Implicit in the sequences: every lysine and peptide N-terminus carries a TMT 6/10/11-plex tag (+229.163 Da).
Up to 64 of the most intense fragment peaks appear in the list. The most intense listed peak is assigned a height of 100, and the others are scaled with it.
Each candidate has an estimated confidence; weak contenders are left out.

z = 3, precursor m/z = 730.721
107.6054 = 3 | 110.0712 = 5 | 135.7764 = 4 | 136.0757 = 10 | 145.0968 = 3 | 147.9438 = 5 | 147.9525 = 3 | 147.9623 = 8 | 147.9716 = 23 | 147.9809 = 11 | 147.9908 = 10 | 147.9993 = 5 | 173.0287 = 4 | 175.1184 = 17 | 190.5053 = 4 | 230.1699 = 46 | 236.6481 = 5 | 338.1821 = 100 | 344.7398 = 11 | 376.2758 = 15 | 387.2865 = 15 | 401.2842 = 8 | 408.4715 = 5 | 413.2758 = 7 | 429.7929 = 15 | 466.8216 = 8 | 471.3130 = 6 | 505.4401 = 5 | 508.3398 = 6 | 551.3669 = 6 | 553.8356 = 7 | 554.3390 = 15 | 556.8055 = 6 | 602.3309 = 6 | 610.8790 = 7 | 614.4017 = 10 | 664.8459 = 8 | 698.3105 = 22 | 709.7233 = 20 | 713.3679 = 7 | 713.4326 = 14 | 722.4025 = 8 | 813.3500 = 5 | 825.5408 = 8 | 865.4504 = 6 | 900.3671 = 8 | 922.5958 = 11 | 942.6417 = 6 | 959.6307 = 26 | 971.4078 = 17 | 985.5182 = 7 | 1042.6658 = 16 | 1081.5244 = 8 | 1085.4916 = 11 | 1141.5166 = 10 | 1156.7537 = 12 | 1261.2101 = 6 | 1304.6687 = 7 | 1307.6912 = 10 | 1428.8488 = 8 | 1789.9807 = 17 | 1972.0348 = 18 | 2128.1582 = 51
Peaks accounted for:
  175.1184 y1 +R
  338.1821 y2 +Y
  698.3105 y6
  900.3671 y8 +SD
  971.4078 y9 +A
  344.7398 b2++ +KT
  401.2842 b3++ +L
  429.7929 b4++ +G
  959.6307 b5 +T
  553.8356 b6++ +M(ox)
  471.3130 b5-H2O++
  1042.6658 b6-CH4SO
  1428.8488 b10-CH4SO
  136.0757 Imm-Y
  230.1699 whole tag
Potential peptides:
- KTLGTM(ox)IASDTSGDYR - firm
Chemical formula: C87[13C]8H158N22[15N]2O32S | Monoisotopic mass: 2189.1404 Da | Intensity explained: 41% | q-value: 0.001 | Peptide ends: one end was not made by the enzyme

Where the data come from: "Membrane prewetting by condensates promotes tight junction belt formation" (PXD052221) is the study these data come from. Sample source (organism): Canis lupus familiaris. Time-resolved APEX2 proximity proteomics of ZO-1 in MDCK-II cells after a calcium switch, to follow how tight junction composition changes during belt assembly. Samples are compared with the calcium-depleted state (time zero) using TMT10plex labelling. Proteins were cut into peptides with trypsin. Instrument of acquisition: Orbitrap Fusion Lumos.